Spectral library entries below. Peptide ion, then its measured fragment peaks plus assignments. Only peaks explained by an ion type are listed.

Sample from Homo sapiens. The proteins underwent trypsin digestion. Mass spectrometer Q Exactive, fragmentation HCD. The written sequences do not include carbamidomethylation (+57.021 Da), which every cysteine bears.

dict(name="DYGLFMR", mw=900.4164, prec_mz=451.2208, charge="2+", mz_array=[623.341,566.313,453.231,436.209,336.121,306.163,289.137,279.100,251.105,175.121,171.115,158.094,143.120,136.077,120.082,88.040,86.097], intensity_array=[0.620,0.069,0.189,0.030,0.096,0.043,0.043,0.102,0.859,0.237,0.058,0.040,0.081,0.224,0.271,0.079,1.000], ann=["y5+","y4+","y3+","y3-NH3+","b3+","y2+","y2-NH3+","b2+","a2+","y1+","internal-GL","y1-NH3+","internal-GL-CO","immonium Y","immonium F","a1+","immonium L/I"])
Est. probability: 98%

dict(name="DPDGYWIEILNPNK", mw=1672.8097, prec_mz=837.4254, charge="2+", mz_array=[1346.706,1126.635,940.549,827.470,734.295,585.334,548.212,472.254,385.139,358.213,328.123,213.088,185.094,159.094,147.115,136.077,129.104], intensity_array=[0.239,0.913,0.669,0.564,0.321,0.269,0.406,0.509,0.628,1.000,0.313,0.535,0.352,0.365,0.265,0.515,0.383], ann=["y11+","y9+","y8+","y7+","b6+","y5+","b5+","y4+","b4+","y3+","b3+","b2+","a2+","immonium W","y1+","immonium Y","y1-H2O+"])
Est. probability: 99%

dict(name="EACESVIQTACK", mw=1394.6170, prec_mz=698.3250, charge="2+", mz_array=[1195.567,1035.525,906.482,819.454,720.378,607.295,590.272,589.278,559.181,479.235,472.149,378.186,377.118,361.118,359.104,343.110,307.148,201.089,183.079,173.094,147.115,133.044,130.087,129.103,102.056], intensity_array=[0.142,0.363,0.756,0.322,1.000,0.508,0.271,0.268,0.135,0.514,0.120,0.262,0.140,0.240,0.164,0.706,0.415,0.119,0.174,0.232,0.429,0.839,0.234,0.480,0.282], ann=["y10+","y9+","y8+","y7+","y6+","y5+","y5-NH3+","y5-H2O+","b5-H2O+","y4+","b4-H2O+","y3+","internal-CES","b3+","internal-CES-H2O","b3-H2O+","y2+","b2+","b2-H2O+","a2+","y1+","immonium C(cam)","y1-NH3+","y1-H2O+","a1+"])
Est. probability: 99%